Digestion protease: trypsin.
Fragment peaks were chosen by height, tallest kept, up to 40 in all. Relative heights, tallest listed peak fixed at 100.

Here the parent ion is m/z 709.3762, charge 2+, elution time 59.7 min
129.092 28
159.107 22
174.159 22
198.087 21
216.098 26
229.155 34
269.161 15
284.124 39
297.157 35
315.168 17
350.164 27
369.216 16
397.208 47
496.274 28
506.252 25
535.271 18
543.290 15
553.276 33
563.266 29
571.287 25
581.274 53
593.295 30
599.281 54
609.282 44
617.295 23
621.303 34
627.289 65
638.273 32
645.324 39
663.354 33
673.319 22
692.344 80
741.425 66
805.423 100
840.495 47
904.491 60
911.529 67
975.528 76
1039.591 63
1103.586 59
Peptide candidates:
#1 GASVQAVLAELM[Oxidation]GR | almost certain
Mods: oxidation on M12
Formula: C59H104N18O20S
Monoisotopic mass: 1416.7395 Da
Error: -1.2 ppm
Backbone bonds with an ion: 7 of 13
Observed mass: 1416.738 Da
Residues whose order the peaks leave open: G1-S3, E10-R14
Annotated peaks: 805.42 -> y7 | 692.34 -> y6 | 975.53 -> y9 | 911.53 -> y9-CH4SO | 741.43 -> y7-CH4SO | 1039.59 -> y10-CH4SO | 904.49 -> y8 | 1103.59 -> y10 | 840.50 -> y8-CH4SO | 297.16 -> b4-H2O | 621.30 -> y5 | 216.10 -> b3 | 198.09 -> b3-H2O | 315.17 -> b4 | 543.29 -> y10-H2O^2